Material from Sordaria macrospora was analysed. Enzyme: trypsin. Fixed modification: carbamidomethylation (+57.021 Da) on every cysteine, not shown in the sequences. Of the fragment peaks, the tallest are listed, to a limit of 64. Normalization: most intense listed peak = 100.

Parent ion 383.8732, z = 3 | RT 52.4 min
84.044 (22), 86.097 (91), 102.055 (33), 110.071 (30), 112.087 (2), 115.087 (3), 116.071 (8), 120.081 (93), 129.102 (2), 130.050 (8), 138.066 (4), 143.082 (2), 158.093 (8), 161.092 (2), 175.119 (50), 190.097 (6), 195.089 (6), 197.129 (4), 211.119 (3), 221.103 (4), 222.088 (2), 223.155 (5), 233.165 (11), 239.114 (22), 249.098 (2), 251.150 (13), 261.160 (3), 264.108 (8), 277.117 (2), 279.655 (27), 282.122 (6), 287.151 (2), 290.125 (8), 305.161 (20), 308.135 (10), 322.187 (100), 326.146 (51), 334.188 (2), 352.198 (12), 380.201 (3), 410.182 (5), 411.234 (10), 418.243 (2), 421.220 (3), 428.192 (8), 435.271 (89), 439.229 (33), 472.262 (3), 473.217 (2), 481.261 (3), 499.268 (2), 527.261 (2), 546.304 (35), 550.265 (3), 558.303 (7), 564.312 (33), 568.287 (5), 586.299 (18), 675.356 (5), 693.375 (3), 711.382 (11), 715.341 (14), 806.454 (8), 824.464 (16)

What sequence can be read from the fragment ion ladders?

From precursor m/z 383.8732 and charge 3+, the neutral mass comes to 1148.598 Da.

The y-ion series, read from the C-terminus, with a start of 19.018 (water plus a proton):
y1 175.119: +156.101 = R
y2 322.187: +147.068 = F
y3 435.271: +113.084 = L/I
y4 564.312: +129.041 = E
y5 711.382: +147.070 = F
y6 824.464: +113.082 = L/I
Last y -> MH+ (whole peptide): 325.14 = a gap, not read here

b series, read from the N-terminus, starting from a proton (1.007):
b(n) 326.146: +325.139 = a gap, not read here
b(n) 439.229: +113.083 = L/I
b(n) 586.299: +147.070 = F
b(n) 715.341: +129.042 = E
What remains between the final b ion and the whole peptide (MH+, less water)? 416.25 = a gap, not read here

That gives [325.139 Da]LFELFR; these steps do not settle the rest. Each L may be isoleucine.

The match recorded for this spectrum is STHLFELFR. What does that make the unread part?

- STH: calculated 325.139, observed 325.139
Its calculated mass is 1148.598 Da, and the precursor gives 1148.598.

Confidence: near certain
Explained peaks: y1 +R (175.119), y2 +F (322.187), y3 +L (435.271), y4 +E (564.312), y5 +F (711.382), y6 +L (824.464), y7²⁺ +H (481.261), b3 +STH (326.146), b4 +L (439.229), b5 +F (586.299), b6 +E (715.341), y1-NH3 (158.093), y2-NH3 (305.161), y3-NH3 (418.243), y4-H2O (546.304), y5-H2O (693.375), y6-H2O (806.454), y7-H2O²⁺ (472.262), b3-H2O (308.135), b4-H2O (421.220), b5-H2O (568.287), a2 (161.092), a4 (411.234), a5 (558.303), int. TH-CO (211.119), int. TH-H2O (221.103), int. HL-CO (223.155), int. LF-CO (233.165), int. TH (239.114), int. HL (251.150), int. LF (261.160), int. FE (277.117), int. THL-H2O (334.188), int. THL (352.198), int. THLF (499.268), int. HLFE (527.261), Imm-E-H2O (84.044), Imm-L/I (86.097), Imm-E (102.055), Imm-H (110.071), Imm-R-NH3 (112.087), Imm-F (120.081)